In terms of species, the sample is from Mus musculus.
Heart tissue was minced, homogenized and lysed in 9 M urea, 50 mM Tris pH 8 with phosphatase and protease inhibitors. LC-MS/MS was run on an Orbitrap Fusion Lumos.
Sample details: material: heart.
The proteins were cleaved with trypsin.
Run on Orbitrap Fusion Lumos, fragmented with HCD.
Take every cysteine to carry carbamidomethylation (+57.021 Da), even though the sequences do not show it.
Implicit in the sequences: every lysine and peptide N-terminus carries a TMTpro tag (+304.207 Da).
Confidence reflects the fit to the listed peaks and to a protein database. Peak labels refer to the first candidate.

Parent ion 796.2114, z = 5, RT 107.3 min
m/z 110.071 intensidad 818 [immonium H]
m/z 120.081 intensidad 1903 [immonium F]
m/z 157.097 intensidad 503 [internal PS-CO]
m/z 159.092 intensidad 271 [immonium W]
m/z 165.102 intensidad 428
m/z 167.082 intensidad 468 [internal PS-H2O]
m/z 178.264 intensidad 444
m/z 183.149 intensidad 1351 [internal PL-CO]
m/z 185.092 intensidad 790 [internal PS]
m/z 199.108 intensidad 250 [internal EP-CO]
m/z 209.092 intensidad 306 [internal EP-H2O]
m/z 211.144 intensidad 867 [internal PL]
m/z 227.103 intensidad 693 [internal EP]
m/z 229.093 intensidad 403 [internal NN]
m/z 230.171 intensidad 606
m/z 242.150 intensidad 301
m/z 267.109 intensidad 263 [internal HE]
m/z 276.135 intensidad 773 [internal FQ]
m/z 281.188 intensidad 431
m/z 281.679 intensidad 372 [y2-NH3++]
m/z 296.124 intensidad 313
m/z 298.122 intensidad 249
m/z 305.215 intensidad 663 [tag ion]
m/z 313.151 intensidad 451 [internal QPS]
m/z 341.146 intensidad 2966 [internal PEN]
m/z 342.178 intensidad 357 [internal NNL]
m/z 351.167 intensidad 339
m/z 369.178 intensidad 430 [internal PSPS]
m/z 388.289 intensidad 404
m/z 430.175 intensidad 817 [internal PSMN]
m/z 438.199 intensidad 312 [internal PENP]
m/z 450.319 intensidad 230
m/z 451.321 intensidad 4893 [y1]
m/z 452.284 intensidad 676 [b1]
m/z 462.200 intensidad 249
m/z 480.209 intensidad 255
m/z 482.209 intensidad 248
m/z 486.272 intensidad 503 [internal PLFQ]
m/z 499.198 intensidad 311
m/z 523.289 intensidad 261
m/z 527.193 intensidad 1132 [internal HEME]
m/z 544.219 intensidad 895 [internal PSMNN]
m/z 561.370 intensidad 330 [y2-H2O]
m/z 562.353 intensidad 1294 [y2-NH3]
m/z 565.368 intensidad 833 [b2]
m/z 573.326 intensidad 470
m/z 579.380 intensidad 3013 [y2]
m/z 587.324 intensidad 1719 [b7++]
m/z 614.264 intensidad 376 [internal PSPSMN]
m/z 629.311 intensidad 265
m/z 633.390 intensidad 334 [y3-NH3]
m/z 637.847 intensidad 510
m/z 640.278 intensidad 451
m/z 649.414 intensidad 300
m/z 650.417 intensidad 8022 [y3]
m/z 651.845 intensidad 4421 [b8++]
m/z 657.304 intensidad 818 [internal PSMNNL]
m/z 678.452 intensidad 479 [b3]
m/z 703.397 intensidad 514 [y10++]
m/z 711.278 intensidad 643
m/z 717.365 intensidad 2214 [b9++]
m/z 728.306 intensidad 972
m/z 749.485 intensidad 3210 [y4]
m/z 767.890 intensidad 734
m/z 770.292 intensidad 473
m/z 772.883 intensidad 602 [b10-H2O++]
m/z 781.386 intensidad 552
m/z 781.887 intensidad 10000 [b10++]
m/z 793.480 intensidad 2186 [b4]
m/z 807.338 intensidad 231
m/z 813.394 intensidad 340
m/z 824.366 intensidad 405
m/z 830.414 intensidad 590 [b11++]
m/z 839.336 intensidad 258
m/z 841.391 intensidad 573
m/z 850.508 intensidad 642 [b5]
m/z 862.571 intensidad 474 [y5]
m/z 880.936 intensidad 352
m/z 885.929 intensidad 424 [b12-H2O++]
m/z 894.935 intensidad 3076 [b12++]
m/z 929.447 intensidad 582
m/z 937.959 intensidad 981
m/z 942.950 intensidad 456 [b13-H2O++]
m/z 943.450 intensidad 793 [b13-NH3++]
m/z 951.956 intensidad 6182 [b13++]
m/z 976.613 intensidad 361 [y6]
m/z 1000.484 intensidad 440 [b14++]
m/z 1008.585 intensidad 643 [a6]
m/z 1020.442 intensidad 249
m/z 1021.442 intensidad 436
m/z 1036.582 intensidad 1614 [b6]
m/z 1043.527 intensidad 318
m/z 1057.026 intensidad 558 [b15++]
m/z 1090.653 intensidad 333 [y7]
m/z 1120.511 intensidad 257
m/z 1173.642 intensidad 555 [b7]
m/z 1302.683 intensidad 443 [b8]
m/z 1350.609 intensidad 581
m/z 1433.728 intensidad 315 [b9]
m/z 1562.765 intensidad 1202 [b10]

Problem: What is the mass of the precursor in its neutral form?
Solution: 3976.021 Da = 5 × (m/z − 1.00728).

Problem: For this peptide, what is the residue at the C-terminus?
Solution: K (lysine).

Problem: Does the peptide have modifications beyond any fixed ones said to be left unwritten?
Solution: Nope.

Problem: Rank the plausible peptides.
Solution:
  FILDGWHEMEPENPLFQPSPSMNNLVAQK (0.99)